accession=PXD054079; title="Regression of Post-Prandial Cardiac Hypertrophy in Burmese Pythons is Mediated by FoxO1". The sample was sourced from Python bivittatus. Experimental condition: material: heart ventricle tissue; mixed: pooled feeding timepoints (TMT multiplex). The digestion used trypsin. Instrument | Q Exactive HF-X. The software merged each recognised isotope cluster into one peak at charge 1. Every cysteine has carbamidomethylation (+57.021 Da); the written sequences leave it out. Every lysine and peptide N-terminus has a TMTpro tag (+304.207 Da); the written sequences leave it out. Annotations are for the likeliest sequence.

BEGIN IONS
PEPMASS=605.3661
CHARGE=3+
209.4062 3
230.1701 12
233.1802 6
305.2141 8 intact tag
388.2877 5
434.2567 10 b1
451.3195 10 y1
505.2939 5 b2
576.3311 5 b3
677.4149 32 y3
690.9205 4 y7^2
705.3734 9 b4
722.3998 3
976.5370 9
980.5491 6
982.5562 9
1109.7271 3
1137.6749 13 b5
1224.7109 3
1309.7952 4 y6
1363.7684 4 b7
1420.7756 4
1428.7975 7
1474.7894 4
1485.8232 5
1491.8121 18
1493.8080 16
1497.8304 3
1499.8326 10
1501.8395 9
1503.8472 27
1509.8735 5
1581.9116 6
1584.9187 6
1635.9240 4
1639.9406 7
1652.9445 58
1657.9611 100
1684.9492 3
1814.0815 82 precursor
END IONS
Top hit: EAAEKPEK
Conf.: 99%
Also possible: none found
PTMs: only the fixed ones
Precursor mass error: -0.1 ppm
Backbone bonds with an ion: 6 of 7